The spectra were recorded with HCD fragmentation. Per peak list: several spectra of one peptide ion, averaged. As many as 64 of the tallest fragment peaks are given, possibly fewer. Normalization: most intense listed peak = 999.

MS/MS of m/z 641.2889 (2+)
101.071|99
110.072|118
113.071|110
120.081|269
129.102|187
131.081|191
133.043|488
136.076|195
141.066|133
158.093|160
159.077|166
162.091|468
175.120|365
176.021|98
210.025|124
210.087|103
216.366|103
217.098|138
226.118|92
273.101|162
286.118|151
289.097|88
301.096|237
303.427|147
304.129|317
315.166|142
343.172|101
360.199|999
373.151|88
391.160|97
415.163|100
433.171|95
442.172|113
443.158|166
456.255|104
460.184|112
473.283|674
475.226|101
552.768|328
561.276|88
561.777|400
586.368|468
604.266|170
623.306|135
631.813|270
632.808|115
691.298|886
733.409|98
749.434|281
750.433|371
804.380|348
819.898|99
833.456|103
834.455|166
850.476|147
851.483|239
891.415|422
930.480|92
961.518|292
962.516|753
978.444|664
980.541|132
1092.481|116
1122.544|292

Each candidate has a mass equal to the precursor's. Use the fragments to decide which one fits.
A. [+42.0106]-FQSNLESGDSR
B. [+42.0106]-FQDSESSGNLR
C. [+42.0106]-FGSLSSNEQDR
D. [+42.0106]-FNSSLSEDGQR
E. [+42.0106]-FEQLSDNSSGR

D, that is, [+42.0106]-FNSSLSEDGQR.

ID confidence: very strong
Peak annotations: [(175.120, "y1 +R"), (360.199, "y3 +GQ"), (475.226, "y4 +D"), (604.266, "y5 +E"), (691.298, "y6 +S"), (804.380, "y7 +L"), (891.415, "y8 +S"), (978.444, "y9 +S"), (1092.481, "y10 +N"), (304.129, "b2 +[+42.0106]-FN"), (391.160, "b3 +S"), (158.093, "y1-NH3"), (343.172, "y3-NH3"), (286.118, "b2-H2O"), (373.151, "b3-H2O"), (460.184, "b4-H2O"), (162.091, "a1"), (101.071, "imm. Q"), (120.081, "imm. F")]